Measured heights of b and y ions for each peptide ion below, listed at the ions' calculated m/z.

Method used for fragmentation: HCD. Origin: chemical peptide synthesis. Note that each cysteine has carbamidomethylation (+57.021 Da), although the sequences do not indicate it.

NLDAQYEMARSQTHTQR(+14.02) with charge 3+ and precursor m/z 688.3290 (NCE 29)
189.135 2 y1
228.134 14 b2
343.161 5 b3
414.198 3 b4
549.792 1 y9^2
615.312 7 y10^2
679.833 14 y11^2
761.365 30 y12^2
825.394 24 y13^2
860.913 37 y14^2
918.426 100 y15^2
974.968 3 y16^2

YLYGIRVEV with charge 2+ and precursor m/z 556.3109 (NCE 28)
118.086 3 y1
277.155 25 b2
418.237 5 y7^2
440.218 1 b3
497.771 1 b8^2
502.298 3 y4
615.382 3 y5
672.404 32 y6
835.467 100 y7
948.551 9 y8
994.536 2 b8

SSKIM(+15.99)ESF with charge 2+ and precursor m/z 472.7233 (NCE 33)
166.086 100 y1
175.071 18 b2
253.118 37 y2
282.147 7 b5^2
303.166 9 b3
346.668 4 b6^2
416.250 19 b4
529.196 2 y4
563.286 20 b5
692.328 21 b6
770.375 11 y6
779.360 9 b7
857.407 5 y7